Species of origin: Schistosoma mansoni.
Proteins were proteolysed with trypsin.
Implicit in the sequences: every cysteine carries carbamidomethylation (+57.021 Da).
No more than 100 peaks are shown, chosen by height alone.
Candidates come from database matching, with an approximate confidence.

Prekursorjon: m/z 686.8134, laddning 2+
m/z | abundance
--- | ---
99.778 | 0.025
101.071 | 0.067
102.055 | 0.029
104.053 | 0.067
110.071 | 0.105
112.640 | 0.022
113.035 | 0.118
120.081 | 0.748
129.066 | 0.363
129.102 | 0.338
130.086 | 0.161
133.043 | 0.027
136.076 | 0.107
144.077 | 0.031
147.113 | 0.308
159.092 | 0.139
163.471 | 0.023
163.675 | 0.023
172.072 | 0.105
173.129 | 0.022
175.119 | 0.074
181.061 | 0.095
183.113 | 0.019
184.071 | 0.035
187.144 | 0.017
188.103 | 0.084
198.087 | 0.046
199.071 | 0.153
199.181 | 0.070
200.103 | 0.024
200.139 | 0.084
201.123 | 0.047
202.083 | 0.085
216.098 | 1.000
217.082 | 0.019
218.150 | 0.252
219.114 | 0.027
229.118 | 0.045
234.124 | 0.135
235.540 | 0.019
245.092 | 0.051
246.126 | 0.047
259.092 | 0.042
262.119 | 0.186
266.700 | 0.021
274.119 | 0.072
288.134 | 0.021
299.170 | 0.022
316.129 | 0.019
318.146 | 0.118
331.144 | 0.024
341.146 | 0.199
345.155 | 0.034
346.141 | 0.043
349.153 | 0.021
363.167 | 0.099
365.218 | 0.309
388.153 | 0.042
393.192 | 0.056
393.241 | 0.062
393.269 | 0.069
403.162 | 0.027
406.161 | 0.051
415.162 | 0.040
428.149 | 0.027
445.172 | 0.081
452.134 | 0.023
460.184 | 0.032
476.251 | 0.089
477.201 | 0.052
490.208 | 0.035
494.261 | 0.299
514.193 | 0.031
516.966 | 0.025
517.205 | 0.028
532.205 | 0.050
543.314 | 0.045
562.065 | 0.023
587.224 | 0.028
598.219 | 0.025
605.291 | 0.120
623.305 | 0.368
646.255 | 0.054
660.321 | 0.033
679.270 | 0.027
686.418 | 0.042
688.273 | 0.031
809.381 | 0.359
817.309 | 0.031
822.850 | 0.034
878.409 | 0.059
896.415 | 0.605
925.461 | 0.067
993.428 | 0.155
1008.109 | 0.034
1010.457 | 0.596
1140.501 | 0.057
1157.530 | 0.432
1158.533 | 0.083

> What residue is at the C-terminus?
K, lysine.

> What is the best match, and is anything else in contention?
TNFNSWEEFAK
Certainty: 0.99

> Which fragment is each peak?
216.098: b2 | 120.081: immonium F | 896.415: y7 | 1010.457: y8 | 1157.530: y9 | 623.305: y5 | 809.381: y6 | 129.102: y1-H2O | 365.218: y3 | 147.113: y1 | 494.261: y4 | 218.150: y2 | 262.119: int(NF) | 130.086: y1-NH3 | 993.428: y8-NH3 | 199.071: b2-NH3 | 159.092: immonium W | 234.124: int(NF-CO) | 605.291: y5-H2O | 363.167: b3 | 476.251: y4-H2O | 202.083: int(NS) | 200.139: y2-H2O | 188.103: a2 | 1158.533: y9 isotope | 445.172: int(WEE) | 274.119: int(SW) | 878.409: y7-H2O | 1140.501: y9-NH3 | 477.201: int(EEFA) | 406.161: int(EEF) | 532.205: int(SWEE) | 201.123: y2-NH3 | 246.126: int(SW-CO) | 198.087: b2-H2O | 346.141: b3-NH3 | 388.153: int(EEF-H2O) | 259.092: int(EE) | 184.071: int(NS-H2O) | 345.155: b3-H2O | 460.184: b4-NH3 | 102.055: immonium E | 517.205: int(NSWE) | 403.162: int(SWE) | 219.114: int(FA) | 349.153: int(FNS) | 288.134: int(WE-CO) | 316.129: int(WE)

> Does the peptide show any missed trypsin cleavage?
Zero.